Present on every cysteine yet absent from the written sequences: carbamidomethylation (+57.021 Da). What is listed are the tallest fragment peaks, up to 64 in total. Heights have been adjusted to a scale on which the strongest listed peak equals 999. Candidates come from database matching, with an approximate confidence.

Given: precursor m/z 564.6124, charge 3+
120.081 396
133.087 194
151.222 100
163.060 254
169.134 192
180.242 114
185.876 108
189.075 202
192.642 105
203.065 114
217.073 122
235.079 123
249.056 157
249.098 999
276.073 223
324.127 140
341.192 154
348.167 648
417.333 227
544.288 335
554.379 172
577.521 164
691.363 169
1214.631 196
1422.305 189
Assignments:
| m/z | ion |
|---|---|
| 341.19 | y3+ +GHK |
| 249.10 | b2+ +(-17.03)-QH |
| 348.17 | b3+ +V |
| 544.29 | b5+ +PV |
| 691.36 | b6+ +F |
| 203.07 | int. SD |
| 120.08 | immonium F |
Top hit: (-17.03)-QHVPVFVSDEMVGHK
Match probability: 0.90
Alternatives: -
Calculated mass: 1690.8137 Da; Mass error: +1.0 ppm; Explained intensity: 49%; Bonds covered: 5 of 14; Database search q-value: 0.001; Precursor neutral mass: 1690.815 Da; Residues the ladder does not order: Q1-H2, P4-V5, V7-V12, G13-K15

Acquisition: The enzyme used for digestion was trypsin.